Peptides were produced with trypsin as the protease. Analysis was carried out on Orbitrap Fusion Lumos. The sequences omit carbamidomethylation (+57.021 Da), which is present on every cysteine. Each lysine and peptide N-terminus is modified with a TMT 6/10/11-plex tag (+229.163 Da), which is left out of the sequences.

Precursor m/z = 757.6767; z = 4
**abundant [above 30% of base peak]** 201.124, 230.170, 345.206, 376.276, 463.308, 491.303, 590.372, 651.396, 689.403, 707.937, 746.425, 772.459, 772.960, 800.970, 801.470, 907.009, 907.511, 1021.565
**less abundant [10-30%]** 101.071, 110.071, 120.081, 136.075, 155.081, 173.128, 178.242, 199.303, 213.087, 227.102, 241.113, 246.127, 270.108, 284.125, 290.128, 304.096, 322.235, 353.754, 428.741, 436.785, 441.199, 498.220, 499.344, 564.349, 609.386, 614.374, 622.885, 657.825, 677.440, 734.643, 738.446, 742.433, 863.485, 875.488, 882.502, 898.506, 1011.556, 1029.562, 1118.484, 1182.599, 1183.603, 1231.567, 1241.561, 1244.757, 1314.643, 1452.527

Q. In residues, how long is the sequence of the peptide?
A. Residue count: 23.

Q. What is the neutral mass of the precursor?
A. Subtract 1.00728 from the m/z and multiply the result by 4: 3026.678 Da.

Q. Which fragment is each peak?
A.
- y5, 746.43
- b9^2+, 651.40
- y1, 376.28
- b11^2+ iso1, 772.96
- y4, 689.40
- b10^2+, 707.94
- y2, 463.31
- b11^2+, 772.46
- whole tag, 230.17
- b14^2+ iso1, 907.51
- b12^2+ iso1, 801.47
- b14^2+, 907.01
- b12^2+, 800.97
- y4^2+, 345.21
- GPD internal, 270.11
- b4^2+, 436.79
- b8^2+, 622.89
- EGP internal, 284.13
- PD internal, 213.09
- PDID internal, 441.20
- y6-H2O^2+, 428.74
- b8-NH3^2+, 614.37
- b7-H2O^2+, 564.35
- b8, 1244.76
- GP internal, 155.08
- PE internal, 227.10
- Q immonium, 101.07

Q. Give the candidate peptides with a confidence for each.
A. LKGDVSSVGLEGPDIDLQGPESK (prob. 99%)

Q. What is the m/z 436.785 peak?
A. The peak at m/z 436.785 is the ion b4^2+, which here means the first 4 residues (LKGD), charge 2+.

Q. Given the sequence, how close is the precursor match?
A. The error is +1.1 ppm, given a calculated m/z of 757.6759.

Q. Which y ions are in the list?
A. y1, y2, y4 and y5.

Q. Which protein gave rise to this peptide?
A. AHNAK nucleoprotein (AHNAK, A0ABI8ARF9), residues 5118 to 5140.